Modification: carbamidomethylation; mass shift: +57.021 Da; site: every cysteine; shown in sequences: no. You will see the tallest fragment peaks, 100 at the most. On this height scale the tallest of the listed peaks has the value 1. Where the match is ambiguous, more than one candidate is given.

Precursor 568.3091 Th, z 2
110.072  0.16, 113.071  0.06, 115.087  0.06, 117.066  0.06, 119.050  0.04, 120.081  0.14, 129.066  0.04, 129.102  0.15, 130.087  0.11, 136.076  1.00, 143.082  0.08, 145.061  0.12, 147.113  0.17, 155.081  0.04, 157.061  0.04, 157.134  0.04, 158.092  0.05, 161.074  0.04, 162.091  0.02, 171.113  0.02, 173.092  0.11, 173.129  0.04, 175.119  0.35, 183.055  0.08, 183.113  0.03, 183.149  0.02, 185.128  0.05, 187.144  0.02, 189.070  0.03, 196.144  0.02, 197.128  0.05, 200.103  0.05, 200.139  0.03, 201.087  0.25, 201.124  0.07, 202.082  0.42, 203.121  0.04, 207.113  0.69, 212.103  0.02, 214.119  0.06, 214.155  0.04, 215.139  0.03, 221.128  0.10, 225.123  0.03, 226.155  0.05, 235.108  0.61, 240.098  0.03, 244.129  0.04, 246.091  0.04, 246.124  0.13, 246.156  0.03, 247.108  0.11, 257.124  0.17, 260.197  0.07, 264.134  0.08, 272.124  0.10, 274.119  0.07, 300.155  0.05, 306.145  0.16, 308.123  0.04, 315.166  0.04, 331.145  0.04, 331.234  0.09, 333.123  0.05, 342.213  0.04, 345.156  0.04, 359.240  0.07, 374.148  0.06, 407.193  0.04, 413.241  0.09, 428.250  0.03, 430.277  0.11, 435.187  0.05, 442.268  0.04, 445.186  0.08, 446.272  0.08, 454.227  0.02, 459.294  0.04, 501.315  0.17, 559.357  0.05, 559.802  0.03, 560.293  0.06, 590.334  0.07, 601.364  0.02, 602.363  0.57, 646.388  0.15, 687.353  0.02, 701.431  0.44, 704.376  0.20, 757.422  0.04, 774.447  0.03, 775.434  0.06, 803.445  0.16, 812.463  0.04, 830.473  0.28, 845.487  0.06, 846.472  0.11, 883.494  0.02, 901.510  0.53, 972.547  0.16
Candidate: YAAEVTAAALR (prob. 0.99)
Theoretical neutral mass: 1134.6033 Da | Precursor error: +0.3 ppm | Cleavages seen: 9 of 10 | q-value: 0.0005 | Order taken from the database: A9-L10
Peaks accounted for:
y1	175.12
y3	359.24
y4	430.28
y5	501.32
y6	602.36
y7	701.43
y8	830.47
y9	901.51
y10	972.55
b2	235.11
b3	306.15
b4	435.19
y1-NH3	158.09
y3-NH3	342.21
y8-H2O	812.46
y9-H2O	883.49
a2	207.11
a4	407.19
internal AA-CO	115.09
internal AA	143.08
internal TA-H2O	155.08
internal AL-CO	157.13
internal TA	173.09
internal VT-CO	173.13
internal VT-H2O	183.11
internal AL	185.13
internal AE	201.09
internal VT	201.12
internal AAA	214.12
internal TAA	244.13
internal AAE	272.12
internal AEV	300.16
internal TAAA	315.17
imm. Y	136.08

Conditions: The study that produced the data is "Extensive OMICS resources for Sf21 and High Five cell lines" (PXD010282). The study covers Spodoptera frugiperda and Trichoplusia ni. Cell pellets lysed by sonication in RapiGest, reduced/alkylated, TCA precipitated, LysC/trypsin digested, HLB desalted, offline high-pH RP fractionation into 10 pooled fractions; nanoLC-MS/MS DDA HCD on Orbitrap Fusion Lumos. Sample details: strain: Sf21; material: cells; extract: tryptic peptides, high pH reversed-phase prefractionated; method: MaxQuant Andromeda peak list, HCD FTMS. Digestion: trypsin. Peaks come from MaxQuant's processed lists, in which most multiply charged fragments are given as 1+.